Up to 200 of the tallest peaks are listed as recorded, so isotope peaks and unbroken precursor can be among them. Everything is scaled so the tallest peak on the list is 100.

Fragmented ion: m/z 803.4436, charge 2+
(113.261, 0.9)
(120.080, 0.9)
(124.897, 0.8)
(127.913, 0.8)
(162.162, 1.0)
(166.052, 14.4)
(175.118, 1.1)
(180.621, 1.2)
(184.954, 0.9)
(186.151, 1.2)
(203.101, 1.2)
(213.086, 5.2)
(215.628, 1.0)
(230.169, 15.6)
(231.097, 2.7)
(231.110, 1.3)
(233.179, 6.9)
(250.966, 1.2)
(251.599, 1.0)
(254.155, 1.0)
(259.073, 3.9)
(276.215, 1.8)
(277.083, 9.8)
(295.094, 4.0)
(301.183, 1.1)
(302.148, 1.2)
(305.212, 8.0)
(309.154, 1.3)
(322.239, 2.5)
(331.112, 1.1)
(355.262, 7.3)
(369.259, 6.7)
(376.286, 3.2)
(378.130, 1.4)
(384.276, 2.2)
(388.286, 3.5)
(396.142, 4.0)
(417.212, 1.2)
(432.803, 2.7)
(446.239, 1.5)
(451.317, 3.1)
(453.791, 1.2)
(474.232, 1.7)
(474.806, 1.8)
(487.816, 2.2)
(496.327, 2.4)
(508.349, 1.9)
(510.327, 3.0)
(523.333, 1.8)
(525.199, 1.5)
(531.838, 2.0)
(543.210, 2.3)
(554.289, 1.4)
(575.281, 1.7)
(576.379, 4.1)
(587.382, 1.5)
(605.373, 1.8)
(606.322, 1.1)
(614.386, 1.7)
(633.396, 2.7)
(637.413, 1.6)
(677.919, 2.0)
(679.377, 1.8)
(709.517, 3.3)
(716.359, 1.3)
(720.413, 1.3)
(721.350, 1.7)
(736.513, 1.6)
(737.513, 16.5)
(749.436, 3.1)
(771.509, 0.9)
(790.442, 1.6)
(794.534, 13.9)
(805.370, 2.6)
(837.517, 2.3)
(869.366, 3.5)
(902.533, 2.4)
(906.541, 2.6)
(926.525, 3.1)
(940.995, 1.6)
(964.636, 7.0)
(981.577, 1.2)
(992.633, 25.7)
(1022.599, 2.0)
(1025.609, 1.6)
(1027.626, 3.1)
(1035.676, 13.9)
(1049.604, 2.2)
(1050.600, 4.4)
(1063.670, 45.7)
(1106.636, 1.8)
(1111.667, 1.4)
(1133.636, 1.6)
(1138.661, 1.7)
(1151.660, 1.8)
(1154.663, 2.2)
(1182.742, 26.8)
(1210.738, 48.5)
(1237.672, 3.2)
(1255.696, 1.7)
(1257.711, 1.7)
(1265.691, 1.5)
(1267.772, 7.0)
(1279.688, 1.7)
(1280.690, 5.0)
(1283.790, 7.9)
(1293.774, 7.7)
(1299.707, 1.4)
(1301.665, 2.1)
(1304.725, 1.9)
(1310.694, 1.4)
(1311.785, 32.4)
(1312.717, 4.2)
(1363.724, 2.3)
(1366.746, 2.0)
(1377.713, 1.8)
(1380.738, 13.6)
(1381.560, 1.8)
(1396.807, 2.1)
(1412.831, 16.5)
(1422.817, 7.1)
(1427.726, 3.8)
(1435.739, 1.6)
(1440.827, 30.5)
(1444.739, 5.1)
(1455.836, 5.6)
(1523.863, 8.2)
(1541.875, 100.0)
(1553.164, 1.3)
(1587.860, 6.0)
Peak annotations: 166.052 y1, 295.094 y2, 396.142 y3, 543.210 y4, 869.366 y8, 737.513 b1, 794.534 b2, 992.633 b4, 1063.670 b5, 1210.738 b6, 1311.785 b7, 1440.827 b8, 231.097 y2-64, 277.083 y2-18, 378.130 y3-18, 525.199 y4-18, 805.370 y8-64, 487.816 b4-18^2, 523.333 b5-18^2, 1293.774 b7-18, 1422.817 b8-18, 709.517 a1, 964.636 a4, 1035.676 a5, 1182.742 a6, 1283.790 a7, 1412.831 a8, 417.212 int. PTAF, 120.080 immonium F, 305.212 tag ion
Hits:
  (+304.21)-K(+304.21)GPTAFTEM(+15.99) | almost certain
Modified residues: a TMTpro tag on the N-terminus, a TMTpro tag on K1 and oxidation on M9
Calculated monoisotopic mass: 1604.8729 Da
Matched intensity: 50%
Backbone bonds with an ion: 7 of 8
Organism: Mus musculus
Measured neutral mass: 1604.873 Da
Peptide ends: one end was not made by the enzyme

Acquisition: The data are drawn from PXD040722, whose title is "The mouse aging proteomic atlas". Organism of origin: Mus musculus. Sample conditions: strain: C57BL/6J; genotype: wild type; mixed in run: ages 6, 15, 24 and 30 months. Cleaved with trypsin. Mass spectrometer: Orbitrap Fusion Lumos.